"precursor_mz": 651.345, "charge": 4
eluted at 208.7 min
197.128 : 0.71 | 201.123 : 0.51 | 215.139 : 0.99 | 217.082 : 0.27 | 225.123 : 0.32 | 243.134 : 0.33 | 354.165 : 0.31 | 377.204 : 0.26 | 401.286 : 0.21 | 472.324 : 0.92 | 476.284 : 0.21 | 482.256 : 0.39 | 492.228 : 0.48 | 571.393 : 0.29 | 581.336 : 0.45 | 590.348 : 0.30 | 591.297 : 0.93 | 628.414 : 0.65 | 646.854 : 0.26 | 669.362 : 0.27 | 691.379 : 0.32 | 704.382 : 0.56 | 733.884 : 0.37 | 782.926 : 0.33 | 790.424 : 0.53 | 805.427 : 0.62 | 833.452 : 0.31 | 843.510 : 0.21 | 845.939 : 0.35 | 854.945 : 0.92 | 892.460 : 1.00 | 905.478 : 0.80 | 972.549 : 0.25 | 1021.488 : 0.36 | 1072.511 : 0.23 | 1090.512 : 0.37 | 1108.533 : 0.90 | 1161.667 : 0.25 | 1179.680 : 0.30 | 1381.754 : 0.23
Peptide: VTVGILHSLTGTMAISESTLVDTEK [90%]
Molecular formula: C112H192N28O40S; Monoisotopic mass: 2601.3571 Da; Matched intensity: 54%; Backbone bonds with an ion: 11 of 24; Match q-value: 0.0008; Neutral mass: 2601.351 Da; Residues the ladder does not order: V1-T2, V3-T12, M13-A14, T23-K25
Explained peaks: internal LT-H2O at 197.13, b(2) at 201.12, internal LT at 215.14, internal SE at 217.08, y(3) at 377.20, y(4) at 492.23, b(12)-H2O++ at 581.34, b(12)++ at 590.35, y(5) at 591.30, b(14)++ at 691.38, y(6) at 704.38, y(7) at 805.43, y(8) at 892.46, y(9) at 1021.49, y(10)-H2O at 1090.51, y(10) at 1108.53, b(12)-H2O at 1161.67, b(12) at 1179.68, b(14) at 1381.75
Probably mixed in: EIELEDHIENTGVALIR, 3+, precursor 651.01. Ions: b(2) at 243.13, y(3) at 401.29, y(4) at 472.32, y(5) at 571.39, y(6) at 628.41, y(9) at 972.55

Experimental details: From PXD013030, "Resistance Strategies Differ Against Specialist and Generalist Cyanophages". Digest: trypsin. MS/MS on Q Exactive, fragmentation by HCD.